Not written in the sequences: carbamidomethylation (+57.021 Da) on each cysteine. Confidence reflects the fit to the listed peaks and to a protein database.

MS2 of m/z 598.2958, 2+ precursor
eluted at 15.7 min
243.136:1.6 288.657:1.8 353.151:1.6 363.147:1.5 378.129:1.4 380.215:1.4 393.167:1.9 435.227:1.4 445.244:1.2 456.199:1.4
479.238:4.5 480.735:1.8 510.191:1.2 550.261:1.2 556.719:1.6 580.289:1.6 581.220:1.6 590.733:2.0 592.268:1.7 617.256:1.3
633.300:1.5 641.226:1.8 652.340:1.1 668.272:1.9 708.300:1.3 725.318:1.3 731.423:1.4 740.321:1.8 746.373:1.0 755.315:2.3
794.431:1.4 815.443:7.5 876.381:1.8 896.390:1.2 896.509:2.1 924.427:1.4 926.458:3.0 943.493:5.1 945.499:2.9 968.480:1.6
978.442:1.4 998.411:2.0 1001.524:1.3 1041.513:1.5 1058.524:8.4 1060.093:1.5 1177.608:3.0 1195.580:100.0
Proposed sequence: HDQEMLIGPR
Posterior probability: 99%
Matched intensity: 68% | Cleavages seen: 6 of 9 | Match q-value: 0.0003 | Precursor neutral mass: 1194.577 Da | Order taken from the database: L6-G8, P9-R10
Annotation:
243.136:1.6[?] 288.657:1.8[?] 353.151:1.6[a3] 363.147:1.5[b3-H2O] 378.129:1.4[?] 380.215:1.4[?] 393.167:1.9[?] 435.227:1.4[?] 445.244:1.2[?] 456.199:1.4[?]
479.238:4.5[?] 480.735:1.8[?] 510.191:1.2[b4] 550.261:1.2[?] 556.719:1.6[?] 580.289:1.6[?] 581.220:1.6[?] 590.733:2.0[?] 592.268:1.7[?] 617.256:1.3[?]
633.300:1.5[?] 641.226:1.8[b5] 652.340:1.1[?] 668.272:1.9[?] 708.300:1.3[?] 725.318:1.3[?] 731.423:1.4[?] 740.321:1.8[?] 746.373:1.0[?] 755.315:2.3[?]
794.431:1.4[?] 815.443:7.5[y7] 876.381:1.8[?] 896.390:1.2[?] 896.509:2.1[?] 924.427:1.4[b8] 926.458:3.0[y8-NH3] 943.493:5.1[y8] 945.499:2.9[?] 968.480:1.6[?]
978.442:1.4[?] 998.411:2.0[?] 1001.524:1.3[?] 1041.513:1.5[y9-NH3] 1058.524:8.4[y9] 1060.093:1.5[?] 1177.608:3.0[?] 1195.580:100.0[precursor]

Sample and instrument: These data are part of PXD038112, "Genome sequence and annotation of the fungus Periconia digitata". The sample derives from Periconia digitata. The sample: strain: Y3 (CNCM I-4278); material: mycelium. Enzyme: trypsin. Which instrument? timsTOF Pro.